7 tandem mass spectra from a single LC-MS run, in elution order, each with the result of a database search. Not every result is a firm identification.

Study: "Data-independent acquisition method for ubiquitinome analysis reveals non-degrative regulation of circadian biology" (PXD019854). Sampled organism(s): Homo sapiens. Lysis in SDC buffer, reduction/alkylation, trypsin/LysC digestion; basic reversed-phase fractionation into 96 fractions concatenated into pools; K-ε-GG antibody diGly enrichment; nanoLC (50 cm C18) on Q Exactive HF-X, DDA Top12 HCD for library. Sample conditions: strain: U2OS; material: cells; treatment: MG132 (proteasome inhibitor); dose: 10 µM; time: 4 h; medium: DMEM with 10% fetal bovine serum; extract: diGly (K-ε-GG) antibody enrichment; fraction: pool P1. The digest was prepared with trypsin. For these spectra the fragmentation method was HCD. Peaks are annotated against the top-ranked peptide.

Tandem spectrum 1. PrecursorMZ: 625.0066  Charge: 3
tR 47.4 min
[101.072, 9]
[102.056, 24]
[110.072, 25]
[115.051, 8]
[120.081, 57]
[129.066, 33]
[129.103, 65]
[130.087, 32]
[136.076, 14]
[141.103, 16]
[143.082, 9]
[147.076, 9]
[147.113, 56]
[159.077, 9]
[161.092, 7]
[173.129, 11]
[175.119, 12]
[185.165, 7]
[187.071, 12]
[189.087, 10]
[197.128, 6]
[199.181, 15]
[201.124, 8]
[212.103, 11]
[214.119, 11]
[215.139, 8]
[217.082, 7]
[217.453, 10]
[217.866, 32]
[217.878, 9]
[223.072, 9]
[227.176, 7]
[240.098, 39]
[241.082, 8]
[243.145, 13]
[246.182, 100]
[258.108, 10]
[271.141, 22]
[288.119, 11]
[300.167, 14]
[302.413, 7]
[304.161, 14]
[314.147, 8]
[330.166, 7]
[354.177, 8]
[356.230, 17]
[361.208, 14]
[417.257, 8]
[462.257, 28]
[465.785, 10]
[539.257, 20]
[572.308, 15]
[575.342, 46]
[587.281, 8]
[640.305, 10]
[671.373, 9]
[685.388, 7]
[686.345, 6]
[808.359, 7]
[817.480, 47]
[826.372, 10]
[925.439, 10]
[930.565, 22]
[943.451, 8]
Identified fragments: y1 +K (147.113); y2 +V (246.182); y3 +D (361.208); y4 +T (462.257); y5 +L (575.342); y6 +K(gg) (817.480); y7 +I (930.565); y7(2+) (465.785); b2 +EQ (258.108); b8 (943.451); y1-18 (129.103); y1-17 (130.087); b2-18 (240.098); b2-17 (241.082); b4-18 (539.257); b5-18 (640.305); b7-18 (826.372); b8-18 (925.439); a1 (102.056); int(TG) (159.077); int(GE) (187.071); int(TD-28) (189.087); int(LT-18) (197.128); int(LT) (215.139); int(TD) (217.082); int(TGE) (288.119); int(GK(gg)) (300.167); int(LTD) (330.166); int(IK(gg)) (356.230); int(K(gg)LTD) (572.308); Q immonium (101.072)
Putative peptide: EQGK(gg)TGEVIK(gg)LTDVK (0.90)
Organism: Homo sapiens | Observed mass: 1871.998 Da

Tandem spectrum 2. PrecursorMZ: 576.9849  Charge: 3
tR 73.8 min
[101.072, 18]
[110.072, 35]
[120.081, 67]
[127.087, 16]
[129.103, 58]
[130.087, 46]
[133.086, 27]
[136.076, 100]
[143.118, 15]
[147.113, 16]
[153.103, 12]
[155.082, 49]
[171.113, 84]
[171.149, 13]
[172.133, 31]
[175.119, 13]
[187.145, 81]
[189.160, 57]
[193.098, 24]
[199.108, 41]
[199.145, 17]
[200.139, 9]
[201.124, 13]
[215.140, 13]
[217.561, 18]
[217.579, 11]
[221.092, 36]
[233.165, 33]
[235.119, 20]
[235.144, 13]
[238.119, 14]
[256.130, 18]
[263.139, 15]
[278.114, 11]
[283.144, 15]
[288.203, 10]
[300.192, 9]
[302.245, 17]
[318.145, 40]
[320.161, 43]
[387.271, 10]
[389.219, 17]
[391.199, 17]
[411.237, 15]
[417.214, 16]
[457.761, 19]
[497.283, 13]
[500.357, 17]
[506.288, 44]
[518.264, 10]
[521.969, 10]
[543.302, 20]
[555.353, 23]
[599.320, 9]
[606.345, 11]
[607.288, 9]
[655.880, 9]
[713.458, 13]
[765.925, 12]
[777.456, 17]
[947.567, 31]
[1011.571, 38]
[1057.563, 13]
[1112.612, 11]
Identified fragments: y1 +K (147.113); y5 (555.353); y9 (1057.563); y1-18 (129.103); y1-17 (130.087); b4-18 (411.237); a2 (233.165); F immonium (120.081)
Putative peptide: LFPAK(gg)PEEFPPITK picked at isotope +1 (0.45)
Observed mass: 1727.933 Da (M+1 peak)

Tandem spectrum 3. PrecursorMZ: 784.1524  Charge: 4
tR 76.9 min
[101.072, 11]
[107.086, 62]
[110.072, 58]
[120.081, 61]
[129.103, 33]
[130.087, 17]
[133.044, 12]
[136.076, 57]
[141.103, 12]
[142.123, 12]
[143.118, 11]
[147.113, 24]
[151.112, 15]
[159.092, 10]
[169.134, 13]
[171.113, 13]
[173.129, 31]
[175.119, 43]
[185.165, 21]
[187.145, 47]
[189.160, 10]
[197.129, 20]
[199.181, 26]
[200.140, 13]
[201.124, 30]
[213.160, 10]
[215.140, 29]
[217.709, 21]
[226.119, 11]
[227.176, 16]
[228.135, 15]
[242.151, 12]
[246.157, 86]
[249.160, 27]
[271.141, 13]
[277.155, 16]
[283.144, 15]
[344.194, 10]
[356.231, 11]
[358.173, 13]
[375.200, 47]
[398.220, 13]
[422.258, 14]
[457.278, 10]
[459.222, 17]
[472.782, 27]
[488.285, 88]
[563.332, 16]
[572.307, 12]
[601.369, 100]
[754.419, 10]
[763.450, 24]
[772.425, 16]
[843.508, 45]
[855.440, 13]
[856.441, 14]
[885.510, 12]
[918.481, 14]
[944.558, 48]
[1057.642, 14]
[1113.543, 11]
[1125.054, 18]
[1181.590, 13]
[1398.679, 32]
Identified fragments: y1 +R (175.119); y2 +A (246.157); y3 +E (375.200); y4 +I (488.285); y5 +I (601.369); y6 +K(gg) (843.508); y6(2+) (422.258); y7 +T (944.558); y7(2+) (472.782); y8 +L (1057.642); y19(2+) (1125.054); y20(2+) +I (1181.590); b2 +LT (215.140); b4 +DK(gg) (572.307); b6 +TV (772.425); b7 +I (885.510); y3-17 (358.173); b2-18 (197.129); b6-18 (754.419); a2 (187.145); int(IG-28) (143.118); int(IG) (171.113); int(TV-28) (173.129); int(VI-28) (185.165); int(II-28) (199.181); int(TV) (201.124); int(VI) (213.160); int(II) (227.176); int(K(gg)T) (344.194); int(K(gg)I) (356.231); int(LTK(gg)) (457.278); int(TDK(gg)) (459.222); H immonium (110.072); F immonium (120.081); C(cam) immonium (133.044)
Putative peptide: LTDK(gg)TVIGC(cam)SGFHGDC(cam)LTLTK(gg)IIEAR (0.40)
Observed mass: 3132.580 Da

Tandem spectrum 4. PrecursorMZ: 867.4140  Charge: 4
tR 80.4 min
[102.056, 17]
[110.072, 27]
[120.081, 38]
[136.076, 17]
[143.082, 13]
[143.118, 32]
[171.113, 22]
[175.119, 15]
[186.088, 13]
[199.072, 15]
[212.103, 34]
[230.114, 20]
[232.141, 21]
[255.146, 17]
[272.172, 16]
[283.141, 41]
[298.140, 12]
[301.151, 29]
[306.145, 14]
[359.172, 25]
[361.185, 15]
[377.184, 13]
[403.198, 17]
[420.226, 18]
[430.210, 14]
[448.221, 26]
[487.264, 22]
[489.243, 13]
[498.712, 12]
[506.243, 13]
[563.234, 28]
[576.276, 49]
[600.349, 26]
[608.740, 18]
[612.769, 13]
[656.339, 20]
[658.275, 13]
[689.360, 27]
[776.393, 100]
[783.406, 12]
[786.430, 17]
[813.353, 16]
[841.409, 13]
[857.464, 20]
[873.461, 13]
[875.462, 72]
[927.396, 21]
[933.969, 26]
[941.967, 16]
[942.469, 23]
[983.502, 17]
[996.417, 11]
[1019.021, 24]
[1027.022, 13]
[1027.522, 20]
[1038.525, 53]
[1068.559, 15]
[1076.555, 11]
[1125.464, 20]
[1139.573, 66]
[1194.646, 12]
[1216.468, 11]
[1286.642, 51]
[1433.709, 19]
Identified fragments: none
Putative peptide: unidentified
Observed mass: 3465.627 Da

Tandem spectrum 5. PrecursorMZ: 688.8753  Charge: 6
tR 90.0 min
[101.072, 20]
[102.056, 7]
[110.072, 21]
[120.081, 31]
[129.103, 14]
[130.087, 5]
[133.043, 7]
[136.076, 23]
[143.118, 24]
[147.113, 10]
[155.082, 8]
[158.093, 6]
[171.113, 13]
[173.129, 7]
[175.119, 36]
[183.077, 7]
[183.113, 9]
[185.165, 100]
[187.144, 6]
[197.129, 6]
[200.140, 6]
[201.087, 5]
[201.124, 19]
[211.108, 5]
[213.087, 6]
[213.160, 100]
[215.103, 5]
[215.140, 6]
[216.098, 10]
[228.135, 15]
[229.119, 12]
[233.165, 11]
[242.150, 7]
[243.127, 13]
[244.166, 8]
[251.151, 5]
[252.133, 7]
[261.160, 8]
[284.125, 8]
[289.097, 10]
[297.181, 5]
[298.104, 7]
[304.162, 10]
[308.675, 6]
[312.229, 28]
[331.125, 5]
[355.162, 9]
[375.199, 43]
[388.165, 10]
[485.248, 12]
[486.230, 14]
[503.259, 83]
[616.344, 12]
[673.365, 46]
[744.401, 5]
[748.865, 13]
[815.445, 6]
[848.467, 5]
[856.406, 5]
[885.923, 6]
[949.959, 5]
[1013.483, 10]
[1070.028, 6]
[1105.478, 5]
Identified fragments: y1 +R (175.119); y2 +E (304.162); y3 +A (375.199); y4 +Q (503.259); y4(2+) (252.133); y5 +I (616.344); y5(2+) (308.675); y6 +G (673.365); b2 +VL (213.160); b3 +V (312.229); y1-17 (158.093); y4-18 (485.248); y4-17 (486.230); y4-18(2+) (243.127); a2 (185.165); int(LG-28) (143.118); int(LG) (171.113); int(LS-28) (173.129); int(EA-18) (183.077); int(LS-18) (183.113); int(TL-28) (187.144); int(TL-18) (197.129); int(EA) (201.087); int(LS) (201.124); int(VE-18) (211.108); int(TL) (215.140); int(SQ) (216.098); int(VE) (229.119); int(LQ) (242.150); int(HL) (251.151); int(SQD) (331.125); Q immonium (101.072); E immonium (102.056); H immonium (110.072); Y immonium (136.076)
Putative peptide: VLVLSQDYGK(gg)HLLGVEDLLQK(gg)HTLVEADIGIQAER (0.35)
Observed mass: 4127.208 Da

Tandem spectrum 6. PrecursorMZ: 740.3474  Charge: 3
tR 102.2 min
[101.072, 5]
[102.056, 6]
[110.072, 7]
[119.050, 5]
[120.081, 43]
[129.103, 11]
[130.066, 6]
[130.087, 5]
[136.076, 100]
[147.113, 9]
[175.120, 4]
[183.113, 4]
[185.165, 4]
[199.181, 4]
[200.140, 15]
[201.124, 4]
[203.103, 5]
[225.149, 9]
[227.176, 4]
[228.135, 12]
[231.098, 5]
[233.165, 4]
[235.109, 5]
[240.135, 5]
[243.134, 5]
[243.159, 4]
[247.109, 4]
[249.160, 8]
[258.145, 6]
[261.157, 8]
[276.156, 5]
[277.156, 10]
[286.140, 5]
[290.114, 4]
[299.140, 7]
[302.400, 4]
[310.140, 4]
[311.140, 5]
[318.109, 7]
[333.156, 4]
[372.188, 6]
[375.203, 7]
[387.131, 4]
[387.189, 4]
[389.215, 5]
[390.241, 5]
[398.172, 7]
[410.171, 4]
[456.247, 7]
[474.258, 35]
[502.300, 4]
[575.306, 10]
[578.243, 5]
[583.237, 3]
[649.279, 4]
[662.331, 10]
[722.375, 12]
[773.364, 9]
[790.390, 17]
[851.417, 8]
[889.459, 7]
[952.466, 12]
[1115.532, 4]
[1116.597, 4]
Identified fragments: y1 +K (147.113); y2 +E (276.156); y4 +PT (474.258); y5 +T (575.306); y6 +F (722.375); y7 +E (851.417); y8 +T (952.466); y9 +Y (1115.532); b2 +DW(ox) (318.109); y1-18 (129.103); y1-17 (130.087); y2-18 (258.145); y4-18 (456.247); b3-18 (387.131); a2 (290.114); int(LL-28) (199.181); int(TE-28) (203.103); int(LL) (227.176); int(TE) (231.098); int(SF) (235.109); int(YL-28) (249.160); int(YL) (277.156); int(FY) (311.140); int(YLL) (390.241); int(SFY) (398.172); E immonium (102.056); F immonium (120.081); Y immonium (136.076)
Putative peptide: DW(ox)SFYLLYYTEFTPTEK (0.75)
Observed mass: 2218.020 Da

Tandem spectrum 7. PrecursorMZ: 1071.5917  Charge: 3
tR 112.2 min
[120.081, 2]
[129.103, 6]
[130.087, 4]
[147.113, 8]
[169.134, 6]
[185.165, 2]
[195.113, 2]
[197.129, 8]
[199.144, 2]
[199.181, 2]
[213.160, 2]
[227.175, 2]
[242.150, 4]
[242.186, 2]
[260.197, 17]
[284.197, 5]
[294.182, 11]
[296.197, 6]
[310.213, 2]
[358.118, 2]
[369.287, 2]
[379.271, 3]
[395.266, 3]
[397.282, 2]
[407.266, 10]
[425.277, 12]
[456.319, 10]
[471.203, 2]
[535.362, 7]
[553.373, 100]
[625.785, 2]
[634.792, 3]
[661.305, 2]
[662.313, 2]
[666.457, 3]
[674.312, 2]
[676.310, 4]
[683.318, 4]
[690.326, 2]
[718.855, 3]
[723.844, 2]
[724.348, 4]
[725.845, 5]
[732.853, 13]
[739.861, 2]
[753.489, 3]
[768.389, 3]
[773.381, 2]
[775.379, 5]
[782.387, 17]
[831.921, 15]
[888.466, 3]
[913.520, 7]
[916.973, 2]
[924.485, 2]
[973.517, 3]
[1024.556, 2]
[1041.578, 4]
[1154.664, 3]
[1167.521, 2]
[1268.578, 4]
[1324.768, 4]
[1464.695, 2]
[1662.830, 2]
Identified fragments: y1 +K (147.113); y2 +L (260.197); y4 +PV (456.319); y5 +P (553.373); y6 +I (666.457); y7 +S (753.489); y8 +C(cam) (913.520); y9 +Q (1041.578); y10 +L (1154.664); y12 +GL (1324.768); b6 (724.348); b9 +PQW(diox) (1167.521); b10 +T (1268.578); b10(2+) (634.792); b11(2+) +P (683.318); b12 +V (1464.695); b12(2+) (732.853); b13(2+) +V (782.387); b14 +V (1662.830); b14(2+) (831.921); b15(2+) +I (888.466); b17(2+) +LG (973.517); y1-18 (129.103); y1-17 (130.087); y2-18 (242.186); y9-17 (1024.556); b10-18(2+) (625.785); b11-18(2+) (674.312); b12-18(2+) (723.844); b13-18(2+) (773.381); int(PV-28) (169.134); int(VI-28) (185.165); int(PP) (195.113); int(PV) (197.129); int(VV) (199.144); int(IL-28) (199.181); int(VI) (213.160); int(IL) (227.175); int(LQ) (242.150); int(ILG) (284.197); int(PPV) (294.182); int(PVV) (296.197); int(PVL) (310.213); int(PVVV) (395.266); int(ILGL) (397.282); int(IPPV) (407.266)
Putative peptide: LALC(cam)EHPQW(diox)TPVVVILGLLQC(cam)SIPPVLK (0.85)
Organism: Homo sapiens | Observed mass: 3211.753 Da